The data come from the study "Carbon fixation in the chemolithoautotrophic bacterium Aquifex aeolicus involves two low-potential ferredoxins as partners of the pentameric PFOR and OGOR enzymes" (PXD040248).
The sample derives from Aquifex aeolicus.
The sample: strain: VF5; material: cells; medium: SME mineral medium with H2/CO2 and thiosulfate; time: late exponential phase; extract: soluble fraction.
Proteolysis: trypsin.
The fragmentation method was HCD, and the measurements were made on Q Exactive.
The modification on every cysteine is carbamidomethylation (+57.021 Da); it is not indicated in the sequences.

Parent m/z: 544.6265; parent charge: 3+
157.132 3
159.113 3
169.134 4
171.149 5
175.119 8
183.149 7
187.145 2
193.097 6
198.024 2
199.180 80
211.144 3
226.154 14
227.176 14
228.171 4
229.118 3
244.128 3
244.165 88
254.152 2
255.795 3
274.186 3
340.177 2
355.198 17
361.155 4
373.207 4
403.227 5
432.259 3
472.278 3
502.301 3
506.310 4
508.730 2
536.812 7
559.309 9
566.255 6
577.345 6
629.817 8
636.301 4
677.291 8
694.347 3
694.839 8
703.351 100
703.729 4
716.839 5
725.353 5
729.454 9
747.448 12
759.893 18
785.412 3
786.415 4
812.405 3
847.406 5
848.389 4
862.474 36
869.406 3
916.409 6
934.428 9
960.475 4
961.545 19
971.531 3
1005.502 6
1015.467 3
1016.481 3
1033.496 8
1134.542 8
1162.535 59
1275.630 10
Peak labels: 199.18 a2; 226.15 y2-H2O; 227.18 b2; 229.12 int VE; 244.17 y2; 355.20 y3-H2O; 373.21 y3; 472.28 y4; 559.31 y5; 629.82 y11^2; 694.35 y12-H2O^2; 694.84 y12-NH3^2; 703.35 y12^2; 759.89 y13^2; 960.48 b8
Best hit: LIFEREDGLSVEPK (firm, 99%)
Mods: none | Calculated mass: 1630.8566 Da | Precursor mass error: +0.6 ppm | Bonds covered: 8 of 13 | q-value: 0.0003 | Source protein: ATPase dynein-related AAA domain-containing protein (aq_2011, O67811) | Measured neutral mass: 1630.858 Da | Residues whose order the peaks leave open: E4-G8, P13-K14
Further peaks fit a co-eluting peptide: KVDGLAAFLR (2+, m/z 545.32): 175.12 y1; 228.17 b2; 506.31 y4; 577.35 y5; 747.45 y7; 862.47 y8; 961.55 y9